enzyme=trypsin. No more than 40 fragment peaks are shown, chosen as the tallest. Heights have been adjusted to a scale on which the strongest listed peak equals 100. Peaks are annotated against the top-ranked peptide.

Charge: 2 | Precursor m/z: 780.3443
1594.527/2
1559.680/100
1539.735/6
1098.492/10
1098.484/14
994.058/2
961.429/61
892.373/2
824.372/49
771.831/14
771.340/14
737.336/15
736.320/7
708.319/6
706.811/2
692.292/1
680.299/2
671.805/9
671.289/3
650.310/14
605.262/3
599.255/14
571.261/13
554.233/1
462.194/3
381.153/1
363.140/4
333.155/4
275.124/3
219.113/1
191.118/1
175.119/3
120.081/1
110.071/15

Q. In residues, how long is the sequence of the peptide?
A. Length: 13 residues.

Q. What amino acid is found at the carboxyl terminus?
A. Arginine, symbol R.

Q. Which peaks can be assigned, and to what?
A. 175.12 y1 +R, 650.31 y5, 737.34 y6 +S, 824.37 y7 +S, 961.43 y8 +H, 1098.49 y9 +H, 671.29 y11++ +NE, 706.81 y12++ +A, 219.11 b2 +FA, 333.16 b3 +N, 462.19 b4 +E, 599.26 b5 +H, 736.32 b6 +H, 605.26 y10-H2O++, 892.37 b8-H2O, 191.12 a2, 571.26 a5, 708.32 a6, 771.34 p-H2O++, 771.83 p-NH3++, 1559.68 p, 275.12 int HH, 363.14 int NEH-H2O, 381.15 int NEH, 110.07 imm. H, 120.08 imm. F

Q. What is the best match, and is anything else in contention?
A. FANEHHSSPC[+57.0215]AFR [99%]

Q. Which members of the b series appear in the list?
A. b2, b3, b4, b5 and b6.

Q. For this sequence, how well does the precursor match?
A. Calculation gives m/z 780.3440, hence an error of +0.3 ppm.

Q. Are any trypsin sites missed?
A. Missed cleavages: none.